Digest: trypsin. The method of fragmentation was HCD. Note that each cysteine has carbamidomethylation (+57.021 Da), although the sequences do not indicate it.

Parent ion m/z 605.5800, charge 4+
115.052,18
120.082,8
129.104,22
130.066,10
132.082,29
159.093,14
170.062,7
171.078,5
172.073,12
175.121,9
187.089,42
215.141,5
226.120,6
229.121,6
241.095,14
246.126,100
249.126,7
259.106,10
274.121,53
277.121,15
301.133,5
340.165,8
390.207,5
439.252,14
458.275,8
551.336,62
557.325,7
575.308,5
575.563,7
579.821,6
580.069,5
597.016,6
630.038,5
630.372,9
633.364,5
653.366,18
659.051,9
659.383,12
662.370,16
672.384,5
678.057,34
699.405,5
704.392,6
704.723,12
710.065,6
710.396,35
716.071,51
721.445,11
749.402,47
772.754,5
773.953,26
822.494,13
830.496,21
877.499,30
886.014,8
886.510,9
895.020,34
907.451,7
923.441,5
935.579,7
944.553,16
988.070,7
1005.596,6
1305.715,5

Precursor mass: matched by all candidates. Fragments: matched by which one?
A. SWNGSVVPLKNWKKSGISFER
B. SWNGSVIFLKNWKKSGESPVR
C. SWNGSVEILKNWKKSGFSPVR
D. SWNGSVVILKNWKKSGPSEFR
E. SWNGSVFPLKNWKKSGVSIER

Option: C; peptide: SWNGSVEILKNWKKSGFSPVR.

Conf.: confident, 99%
Fragment ions:
  120.082 imm(F)
  159.093 imm(W)
  172.073 NG internal
  175.121 y1
  229.121 VE internal
  241.095 NGS-18 internal
  246.126 a2
  259.106 NGS internal
  274.121 b2
  301.133 WN internal
  439.252 y8(2+)
  458.275 y4
  557.325 KNWK internal
  597.016 y15(3+)
  630.038 y16(3+)
  630.372 y16(3+) iso1
  653.366 y11(2+)
  659.051 y17(3+)
  659.383 y17(3+) iso1
  662.370 y6
  678.057 y18(3+)
  716.071 y19(3+)
  749.402 y7
  773.953 y13(2+)
  830.496 y14(2+)
  877.499 y8
  886.014 y15-18(2+)
  886.510 y15-17(2+)
  895.020 y15(2+)
  944.553 y16(2+)
  988.070 y17(2+)
  1005.596 y9
  1305.715 y11